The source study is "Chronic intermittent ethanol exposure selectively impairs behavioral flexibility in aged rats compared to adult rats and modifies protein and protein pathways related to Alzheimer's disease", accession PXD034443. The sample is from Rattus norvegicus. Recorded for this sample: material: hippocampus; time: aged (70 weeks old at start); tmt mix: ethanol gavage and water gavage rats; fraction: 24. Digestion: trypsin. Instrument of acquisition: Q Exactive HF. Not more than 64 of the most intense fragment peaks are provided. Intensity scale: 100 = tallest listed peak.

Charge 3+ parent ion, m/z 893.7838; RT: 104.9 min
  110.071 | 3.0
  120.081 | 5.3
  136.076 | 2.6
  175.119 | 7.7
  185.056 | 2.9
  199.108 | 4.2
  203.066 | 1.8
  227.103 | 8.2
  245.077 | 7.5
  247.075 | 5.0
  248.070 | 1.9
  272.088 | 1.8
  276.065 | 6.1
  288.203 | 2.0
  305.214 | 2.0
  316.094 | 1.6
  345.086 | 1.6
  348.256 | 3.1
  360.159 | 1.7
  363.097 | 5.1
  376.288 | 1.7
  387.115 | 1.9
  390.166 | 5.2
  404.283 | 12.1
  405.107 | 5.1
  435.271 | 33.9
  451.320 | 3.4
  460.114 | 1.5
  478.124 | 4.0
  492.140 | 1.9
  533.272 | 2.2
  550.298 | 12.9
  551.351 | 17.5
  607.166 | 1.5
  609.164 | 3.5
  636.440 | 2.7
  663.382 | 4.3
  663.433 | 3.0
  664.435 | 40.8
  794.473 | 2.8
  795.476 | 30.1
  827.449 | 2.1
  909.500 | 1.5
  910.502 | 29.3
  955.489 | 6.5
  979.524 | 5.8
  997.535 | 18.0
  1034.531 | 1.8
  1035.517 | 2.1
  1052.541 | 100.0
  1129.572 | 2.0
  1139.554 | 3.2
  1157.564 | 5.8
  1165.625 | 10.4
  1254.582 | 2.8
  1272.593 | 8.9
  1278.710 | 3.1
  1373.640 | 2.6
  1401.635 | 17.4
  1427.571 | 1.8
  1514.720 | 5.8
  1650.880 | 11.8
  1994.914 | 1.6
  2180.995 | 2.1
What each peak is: 175.119 y1 +R | 288.203 y2 +I | 435.271 y3 +F | 550.298 y4 +N(+0.98) | 663.382 y5 +L | 955.489 y7 +EY | 1052.541 y8 +P | 1165.625 y9 +I | 1278.710 y10 +L | 404.283 b1 +(+304.21)-V | 551.351 b2 +F | 664.435 b3 +I | 795.476 b4 +M | 910.502 b5 +D | 997.535 b6 +S | 1157.564 b7 +C(+57.02) | 1272.593 b8 +D | 1401.635 b9 +E | 1514.720 b10 +L | 533.272 y4-NH3 | 1034.531 y8-H2O | 1035.517 y8-NH3 | 979.524 b6-H2O | 1139.554 b7-H2O | 1254.582 b8-H2O | 376.288 a1 | 636.440 a3 | 1129.572 a7 | 1373.640 a9 | 185.056 DS-H2O internal | 199.108 PE-CO internal | 203.066 DS internal | 227.103 PE internal | 245.077 DE internal | 247.075 MD internal | 248.070 SC(+57.02) internal | 276.065 C(+57.02)D internal | 345.086 DSC(+57.02)-H2O internal | 360.159 IMD internal | 363.097 DSC(+57.02) internal | 390.166 PEY internal | 405.107 C(+57.02)DE internal | 478.124 DSC(+57.02)D internal | 492.140 SC(+57.02)DE internal | 120.081 immonium F | 136.076 immonium Y | 305.214 cleaved tag
Assignment: (+304.21)-VFIMDSC(+57.02)DELIPEYLN(+0.98)FIR 99%
Chemical formula: C116[13C]7H188N24[15N]2O36S2; Precursor error: -0.0 ppm; Intensity explained: 91%; Bonds covered: 17 of 18; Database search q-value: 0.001